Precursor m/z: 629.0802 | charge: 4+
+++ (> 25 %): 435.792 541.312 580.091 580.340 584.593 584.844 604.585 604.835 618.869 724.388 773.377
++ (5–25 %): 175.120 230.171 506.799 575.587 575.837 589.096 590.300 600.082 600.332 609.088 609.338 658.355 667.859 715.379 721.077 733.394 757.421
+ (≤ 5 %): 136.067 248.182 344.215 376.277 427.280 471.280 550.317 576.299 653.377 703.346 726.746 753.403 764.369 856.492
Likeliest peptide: (tmt)-NWGAVVRS(ph)PEGT(ph)PQK(tmt)IR (confident, 99%)
Modified residues: a TMT 6/10/11-plex tag on the N-terminus, phosphorylation on S8, phosphorylation on T12 and a TMT 6/10/11-plex tag on K15; Molecular formula: C99[13C]8H177N29[15N]2O34P2; Theoretical neutral mass: 2512.2759 Da; Precursor error: +6.3 ppm; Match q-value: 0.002; Source protein: Zinc finger C3HC-type protein 1 (ZC3HC1, Q86WB0); Protein positions: 17-33; Observed mass: 2512.292 Da; Stretches of unproven order: W2-A4, P9-E10, G11-T12, P13-I16
What each peak is: y1 +R at 175.120, y5(2+) at 435.792, y9(2+) at 667.859, b1 +(tmt)-N at 344.215, b4 +WGA at 658.355, b5 +V at 757.421, b6 +V at 856.492, b7(2+) +R at 506.799, b8(2+) +S(ph) at 590.300, b10(2+) +PE at 703.346, y5-17(2+) at 427.280, y9-98(2+) at 618.869, b8-98(2+) at 541.312, b12-98(2+) at 773.377, precursor-98(4+) at 604.585, intact tag at 230.171, precursor-98(4+) iso1 at 604.835

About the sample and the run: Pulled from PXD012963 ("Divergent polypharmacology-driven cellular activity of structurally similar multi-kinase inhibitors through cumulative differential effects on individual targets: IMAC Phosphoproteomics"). The sample is from Homo sapiens. Recorded for this sample: strain: NCI-H1155; material: cells; health: lung cancer cell line; dose: 1 µM; time: 3 h; extract: IMAC phosphopeptide enrichment; tmt channels: DMSO vehicle, foretinib, cabozantinib (duplicates each). Enzymatic digestion was performed using trypsin. Which instrument? Q Exactive.